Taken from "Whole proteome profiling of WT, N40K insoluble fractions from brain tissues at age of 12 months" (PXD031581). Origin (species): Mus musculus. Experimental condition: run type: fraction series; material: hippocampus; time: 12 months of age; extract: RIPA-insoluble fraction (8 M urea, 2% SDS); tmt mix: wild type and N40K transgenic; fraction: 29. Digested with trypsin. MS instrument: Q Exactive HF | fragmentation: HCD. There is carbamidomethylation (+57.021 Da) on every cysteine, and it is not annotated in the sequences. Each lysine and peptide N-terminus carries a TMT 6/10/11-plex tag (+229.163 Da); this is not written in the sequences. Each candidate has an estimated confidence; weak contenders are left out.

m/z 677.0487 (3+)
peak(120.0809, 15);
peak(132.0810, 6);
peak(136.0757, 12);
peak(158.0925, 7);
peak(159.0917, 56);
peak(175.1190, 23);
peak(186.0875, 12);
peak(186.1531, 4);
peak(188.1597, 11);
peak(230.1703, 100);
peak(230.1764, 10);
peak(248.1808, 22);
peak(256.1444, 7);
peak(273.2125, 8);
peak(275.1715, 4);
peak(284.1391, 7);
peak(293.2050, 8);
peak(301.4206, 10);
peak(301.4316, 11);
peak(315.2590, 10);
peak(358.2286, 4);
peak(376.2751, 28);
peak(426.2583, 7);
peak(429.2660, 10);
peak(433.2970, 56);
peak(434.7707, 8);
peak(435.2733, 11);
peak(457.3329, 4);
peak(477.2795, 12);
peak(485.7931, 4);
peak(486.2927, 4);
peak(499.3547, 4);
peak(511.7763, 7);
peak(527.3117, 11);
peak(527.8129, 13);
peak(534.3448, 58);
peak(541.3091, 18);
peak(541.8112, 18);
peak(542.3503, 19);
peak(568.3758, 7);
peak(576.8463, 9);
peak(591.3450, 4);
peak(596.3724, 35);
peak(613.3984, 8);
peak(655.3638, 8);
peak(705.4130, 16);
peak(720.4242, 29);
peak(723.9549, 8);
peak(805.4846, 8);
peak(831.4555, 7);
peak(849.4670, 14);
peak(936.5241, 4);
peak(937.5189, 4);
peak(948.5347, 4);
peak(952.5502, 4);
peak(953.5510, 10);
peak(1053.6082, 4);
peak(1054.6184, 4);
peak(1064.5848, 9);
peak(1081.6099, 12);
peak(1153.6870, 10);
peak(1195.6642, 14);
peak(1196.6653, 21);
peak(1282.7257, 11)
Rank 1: IRNPWGQVEWTGK (99%)
Monoisotopic mass: 2028.1311 Da | Error: -3.3 ppm | Matched intensity: 60% | Cleavages seen: 9 of 12 | Precursor neutral mass: 2028.124 Da | Order taken from the database: I1-R2, P4-G6
Fragment assignments: int(GQ-CO) 158.0925, imm(W) 159.0917, int(GQ) 186.0875, intact tag 230.1703, int(PW-CO) 256.1444, int(PW) 284.1391, a1 315.2590, y1 376.2751, y2 433.2970, b6++ 477.2795, b2 499.3547, y3 534.3448, b7++ 541.3091, b7++ 13C 541.8112, b3-NH3 596.3724, b3 613.3984, b9++ 655.3638, y4 720.4242, y5-H2O 831.4555, y5 849.4670, b6-NH3 936.5241, y6 948.5347, b6 953.5510, a7 1053.6082, a7 13C 1054.6184, b7-NH3 1064.5848, b7 1081.6099